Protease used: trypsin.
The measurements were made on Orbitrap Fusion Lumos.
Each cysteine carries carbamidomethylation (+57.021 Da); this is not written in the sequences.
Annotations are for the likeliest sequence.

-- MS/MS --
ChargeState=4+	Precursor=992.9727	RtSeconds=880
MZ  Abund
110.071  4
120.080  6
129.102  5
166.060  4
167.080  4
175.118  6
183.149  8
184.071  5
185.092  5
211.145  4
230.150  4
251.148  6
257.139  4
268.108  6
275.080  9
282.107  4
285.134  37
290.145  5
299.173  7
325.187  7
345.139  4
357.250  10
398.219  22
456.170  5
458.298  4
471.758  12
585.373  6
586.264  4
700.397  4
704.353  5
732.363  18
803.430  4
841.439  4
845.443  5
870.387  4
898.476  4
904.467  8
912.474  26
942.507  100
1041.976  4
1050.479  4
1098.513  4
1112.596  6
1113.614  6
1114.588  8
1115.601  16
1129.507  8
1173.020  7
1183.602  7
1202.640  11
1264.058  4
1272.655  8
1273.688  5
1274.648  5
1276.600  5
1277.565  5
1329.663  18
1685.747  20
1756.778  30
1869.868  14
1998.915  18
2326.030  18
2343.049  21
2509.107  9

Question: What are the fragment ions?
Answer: y3 = 357.250, y4 = 458.298, y6 = 732.363, y7 = 845.443, y8 = 942.507, y8^2+ = 471.758, y10 = 1112.596, y11 = 1272.655, y12 = 1329.663, b2 = 285.134, b3 = 398.219, b13 = 1685.747, b14 = 1756.778, b14^3+ = 586.264, b15 = 1869.868, b16 = 1998.915, b17^2+ = 1050.479, b19 = 2343.049, b21^2+ = 1264.058, y1-H2O = 129.102, b14-NH3^2+ = 870.387, b17-NH3^2+ = 1041.976, b19-NH3 = 2326.030, b21-H2O = 2509.107, a2 = 257.139, int PS-H2O = 167.080, int LP-CO = 183.149, int PS = 185.092, int LP = 211.145, int HI = 251.148, int NC = 275.080, int PLN = 325.187, int TQD = 345.139, immonium H = 110.071, immonium F = 120.080

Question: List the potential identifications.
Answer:
#1 FHINWDNNMDRLEAIETQDPSLGCGLPLNCTPIK (99%)

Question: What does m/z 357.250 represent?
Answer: The peak at m/z 357.250 belongs to y3, i.e. the last 3 residues (PIK), charge 1+.

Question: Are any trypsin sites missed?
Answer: 1, after R11.